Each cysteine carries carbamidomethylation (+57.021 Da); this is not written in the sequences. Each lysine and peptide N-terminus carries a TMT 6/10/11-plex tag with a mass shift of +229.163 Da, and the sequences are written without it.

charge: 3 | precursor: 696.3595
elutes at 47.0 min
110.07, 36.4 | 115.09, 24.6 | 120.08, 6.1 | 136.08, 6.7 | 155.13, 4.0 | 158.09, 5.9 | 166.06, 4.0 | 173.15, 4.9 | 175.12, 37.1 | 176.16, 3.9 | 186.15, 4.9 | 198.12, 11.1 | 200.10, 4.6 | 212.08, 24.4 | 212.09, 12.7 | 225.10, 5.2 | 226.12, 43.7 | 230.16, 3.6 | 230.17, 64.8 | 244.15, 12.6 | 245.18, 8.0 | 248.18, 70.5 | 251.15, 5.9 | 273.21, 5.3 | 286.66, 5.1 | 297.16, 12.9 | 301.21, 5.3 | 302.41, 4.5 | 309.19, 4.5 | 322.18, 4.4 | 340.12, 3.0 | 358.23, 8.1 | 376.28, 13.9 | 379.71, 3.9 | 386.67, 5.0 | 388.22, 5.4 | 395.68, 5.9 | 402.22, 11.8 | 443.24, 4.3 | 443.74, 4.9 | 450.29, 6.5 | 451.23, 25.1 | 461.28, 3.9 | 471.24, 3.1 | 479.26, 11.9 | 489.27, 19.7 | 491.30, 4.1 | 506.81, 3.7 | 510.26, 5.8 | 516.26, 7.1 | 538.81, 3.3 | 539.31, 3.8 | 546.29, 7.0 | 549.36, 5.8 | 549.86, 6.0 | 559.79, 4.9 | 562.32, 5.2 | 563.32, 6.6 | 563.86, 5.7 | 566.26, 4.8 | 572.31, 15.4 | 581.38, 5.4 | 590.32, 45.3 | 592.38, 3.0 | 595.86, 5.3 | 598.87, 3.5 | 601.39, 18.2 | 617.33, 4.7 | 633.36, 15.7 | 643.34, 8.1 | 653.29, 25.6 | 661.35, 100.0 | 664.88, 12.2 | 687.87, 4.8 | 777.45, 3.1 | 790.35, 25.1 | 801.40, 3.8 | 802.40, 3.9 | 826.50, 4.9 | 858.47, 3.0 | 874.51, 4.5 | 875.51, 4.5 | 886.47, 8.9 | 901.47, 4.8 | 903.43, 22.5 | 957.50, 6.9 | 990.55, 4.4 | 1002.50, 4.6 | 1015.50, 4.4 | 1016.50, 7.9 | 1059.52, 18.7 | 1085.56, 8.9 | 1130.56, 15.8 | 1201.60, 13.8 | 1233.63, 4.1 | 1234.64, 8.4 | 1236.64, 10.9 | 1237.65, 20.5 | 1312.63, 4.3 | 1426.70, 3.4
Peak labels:
- 175.12: y1
- 451.23: y3
- 226.12: y3²⁺
- 566.26: y4
- 653.29: y5
- 790.35: y6
- 395.68: y6²⁺
- 903.43: y7
- 1002.50: y8
- 1059.52: y9
- 1130.56: y10
- 1201.60: y11
- 1426.70: y13
- 301.21: b1
- 358.23: b2
- 489.27: b3
- 590.32: b4
- 661.35: b5
- 886.47: b7
- 957.50: b8
- 1085.56: b10
- 158.09: y1-NH3
- 386.67: y6-H2O²⁺
- 1312.63: y12-NH3
- 572.31: b4-H2O
- 643.34: b5-H2O
- 273.21: a1
- 461.28: a3
- 562.32: a4
- 633.36: a5
- 858.47: a7
- 200.10: internal QA
- 225.10: internal HS
- 251.15: internal IH
- 297.16: internal APQ
- 340.12: internal HSD
- 110.07: Imm-H
- 120.08: Imm-F
- 230.17: cleaved tag
Candidate sequences:
1) AGMTAPQAAGVIHSDFER | 99%
Modified residues: only the fixed ones; Formula: C87[13C]4H144N25[15N]O28S; Theoretical neutral mass: 2086.0469 Da; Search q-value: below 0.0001; Neutral mass: 2086.057 Da

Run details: Sample from Synechococcus elongatus PCC 7942 = FACHB-805. Protease: trypsin.